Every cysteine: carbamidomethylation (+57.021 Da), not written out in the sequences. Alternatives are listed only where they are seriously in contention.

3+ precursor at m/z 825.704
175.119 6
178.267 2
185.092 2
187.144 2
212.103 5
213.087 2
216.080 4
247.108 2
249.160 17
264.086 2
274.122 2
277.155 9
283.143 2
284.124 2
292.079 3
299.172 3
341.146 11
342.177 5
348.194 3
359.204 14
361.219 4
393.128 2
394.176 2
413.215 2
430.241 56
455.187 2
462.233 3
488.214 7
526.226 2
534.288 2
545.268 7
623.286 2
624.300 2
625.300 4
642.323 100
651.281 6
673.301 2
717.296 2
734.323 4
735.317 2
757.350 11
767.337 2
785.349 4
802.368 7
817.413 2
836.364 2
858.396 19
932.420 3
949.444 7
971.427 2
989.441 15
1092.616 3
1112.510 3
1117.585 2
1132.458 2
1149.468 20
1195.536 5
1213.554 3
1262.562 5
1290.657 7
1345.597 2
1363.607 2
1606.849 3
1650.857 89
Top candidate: YIANPNEFYTLCMTDPDAPSR (confident, 99%)
Theoretical neutral mass: 2474.0882 Da | Intensity explained: 73% | Order not fixed by the main ion series: Y1-I2, P5-E7, P19-S20
Explained peaks:
175.119,y1
185.092,int PS
212.103,int NP
213.087,int DP
249.160,a2
264.086,int CM-CO
274.122,int LC
277.155,b2
283.143,int ANP
284.124,int PDA
292.079,int CM
299.172,int IAN
341.146,int PNE
342.177,y3-NH3
348.194,b3
359.204,y3
393.128,int CMT
413.215,y4-NH3
430.241,y4
455.187,int NPNE
462.233,b4
488.214,int PNEF
545.268,y5
625.300,y6-NH3
642.323,y6
651.281,int PNEFY
673.301,y12-H2O 2+
757.350,y7
785.349,b7-NH3
802.368,b7
858.396,y8
932.420,b8-NH3
949.444,b8
971.427,y9-H2O
989.441,y9
1112.510,b9
1132.458,y10-NH3
1149.468,y10
1195.536,b10-H2O
1213.554,b10
1262.562,y11
1345.597,y12-H2O
1363.607,y12

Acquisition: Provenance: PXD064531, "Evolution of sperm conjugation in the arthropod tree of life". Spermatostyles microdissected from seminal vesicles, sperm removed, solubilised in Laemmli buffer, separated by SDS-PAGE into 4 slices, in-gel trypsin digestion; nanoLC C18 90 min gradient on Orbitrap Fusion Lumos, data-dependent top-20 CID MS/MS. The peptides come from proteins digested with trypsin. Mass spectrometer: Orbitrap Fusion Lumos.